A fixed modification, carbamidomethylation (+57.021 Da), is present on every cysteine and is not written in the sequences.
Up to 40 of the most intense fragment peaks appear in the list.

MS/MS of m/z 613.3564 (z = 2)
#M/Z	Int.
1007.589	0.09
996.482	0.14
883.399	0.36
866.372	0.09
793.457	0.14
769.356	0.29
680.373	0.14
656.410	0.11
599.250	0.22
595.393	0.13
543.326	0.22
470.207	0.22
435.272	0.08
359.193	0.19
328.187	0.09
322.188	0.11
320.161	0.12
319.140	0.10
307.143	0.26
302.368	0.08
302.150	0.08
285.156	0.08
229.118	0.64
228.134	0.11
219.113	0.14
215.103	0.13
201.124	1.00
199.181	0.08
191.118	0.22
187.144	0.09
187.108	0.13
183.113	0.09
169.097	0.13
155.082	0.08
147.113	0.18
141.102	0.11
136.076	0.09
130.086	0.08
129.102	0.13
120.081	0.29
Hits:
1. AFTLIAHLPDK [0.90]
PTMs: none | Formula: C58H92N14O15 | Intensity explained: 28% | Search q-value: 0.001
Fragment annotation: 120.08 -> Imm-F, 129.10 -> y1-H2O+, 130.09 -> y1-NH3+, 147.11 -> y1+, 191.12 -> a2+, 219.11 -> b2+, 302.15 -> b3-H2O+, 320.16 -> b3+, 322.19 -> IAH internal, 359.19 -> y3+, 435.27 -> LIAH internal, 680.37 -> y6+, 793.46 -> y7+, 1007.59 -> y9+

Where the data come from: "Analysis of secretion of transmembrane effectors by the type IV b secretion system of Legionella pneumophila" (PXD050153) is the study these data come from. The sample under study is from Legionella pneumophila. Proteins were subjected to digestion with trypsin. Fragment spectra were generated by HCD and measured on Q Exactive.